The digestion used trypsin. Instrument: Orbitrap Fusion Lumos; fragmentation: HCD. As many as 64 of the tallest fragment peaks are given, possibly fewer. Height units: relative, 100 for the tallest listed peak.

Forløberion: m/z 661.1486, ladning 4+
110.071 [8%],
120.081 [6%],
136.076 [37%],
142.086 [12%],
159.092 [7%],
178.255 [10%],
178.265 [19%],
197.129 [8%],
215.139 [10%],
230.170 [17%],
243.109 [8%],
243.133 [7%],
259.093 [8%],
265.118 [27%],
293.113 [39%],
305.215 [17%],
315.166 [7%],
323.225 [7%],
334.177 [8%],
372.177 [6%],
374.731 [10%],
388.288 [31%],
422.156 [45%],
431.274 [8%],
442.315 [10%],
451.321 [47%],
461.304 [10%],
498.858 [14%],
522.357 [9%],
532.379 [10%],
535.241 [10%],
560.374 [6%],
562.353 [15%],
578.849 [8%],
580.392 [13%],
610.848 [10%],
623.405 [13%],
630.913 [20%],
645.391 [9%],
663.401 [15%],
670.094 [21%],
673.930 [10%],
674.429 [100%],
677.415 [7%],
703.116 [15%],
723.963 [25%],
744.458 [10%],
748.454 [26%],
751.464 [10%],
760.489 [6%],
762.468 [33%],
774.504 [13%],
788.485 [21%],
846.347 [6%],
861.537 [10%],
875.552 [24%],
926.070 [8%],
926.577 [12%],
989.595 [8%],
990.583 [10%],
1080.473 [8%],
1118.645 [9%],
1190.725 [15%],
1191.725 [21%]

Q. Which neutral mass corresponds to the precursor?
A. Applying (m/z − 1.00728) × 4 yields 2640.565 Da.

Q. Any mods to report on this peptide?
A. Affirmative: a TMTpro tag on K6, a TMTpro tag on K13 and a TMTpro tag on K14.

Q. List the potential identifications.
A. YEEIVK(tmtpro)EVSTYIK(tmtpro)K(tmtpro) (prob. 0.99)

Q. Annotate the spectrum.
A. 136.076 (immonium Y) | 215.139 (internal EI-CO) | 243.133 (internal EI) | 259.093 (internal EE) | 265.118 (a2) | 293.113 (b2) | 305.215 (tag ion) | 372.177 (internal EEI) | 422.156 (b3) | 442.315 (y2^2) | 451.321 (y1) | 498.858 (y3^2) | 532.379 (internal VK(tmtpro)) | 535.241 (b4) | 562.353 (internal K(tmtpro)E) | 580.392 (y4^2) | 630.913 (y5^2) | 670.094 (y9^3) | 674.429 (y6^2) | 703.116 (y10^3) | 723.963 (y7^2) | 748.454 (internal K(tmtpro)EVS) | 760.489 (internal VK(tmtpro)EV) | 774.504 (internal EIVK(tmtpro)) | 788.485 (y8^2)

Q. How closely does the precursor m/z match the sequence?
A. Against the calculated m/z of 661.1463, the error is +3.5 ppm.

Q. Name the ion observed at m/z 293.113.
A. The signal at m/z 293.113 is annotated b2: the first 2 residues (YE), charge 1+.